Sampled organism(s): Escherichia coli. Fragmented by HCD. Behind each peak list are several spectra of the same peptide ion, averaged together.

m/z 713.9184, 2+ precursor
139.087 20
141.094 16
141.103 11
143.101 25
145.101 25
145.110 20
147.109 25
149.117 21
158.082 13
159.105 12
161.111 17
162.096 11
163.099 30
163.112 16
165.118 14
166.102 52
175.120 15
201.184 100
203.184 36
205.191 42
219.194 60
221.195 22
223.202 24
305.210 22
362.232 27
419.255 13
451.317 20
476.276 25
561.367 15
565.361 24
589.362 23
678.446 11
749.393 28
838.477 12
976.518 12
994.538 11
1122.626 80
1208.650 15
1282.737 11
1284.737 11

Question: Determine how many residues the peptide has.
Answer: Its length is 9 residues.

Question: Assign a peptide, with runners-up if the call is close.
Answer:
1. [+304.2054]-GGGLC[+57.0215]LGGK[+304.2054], firm

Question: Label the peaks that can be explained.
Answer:
| m/z | ion |
|---|---|
| 749.393 | b5 |
| 362.232 | b1 |
| 476.276 | b3 |
| 565.361 | y3 |
| 589.362 | b4 |
| 305.210 | intact tag |
| 451.317 | y1 |
| 561.367 | a4 |
| 419.255 | b2 |
| 838.477 | y5 |
| 976.518 | b8 |
| 678.446 | y4 |

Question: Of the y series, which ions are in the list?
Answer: y1, y3, y4 and y5.

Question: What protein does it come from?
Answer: Aconitate hydratase B (acnB, P36683), residues 269 to 277.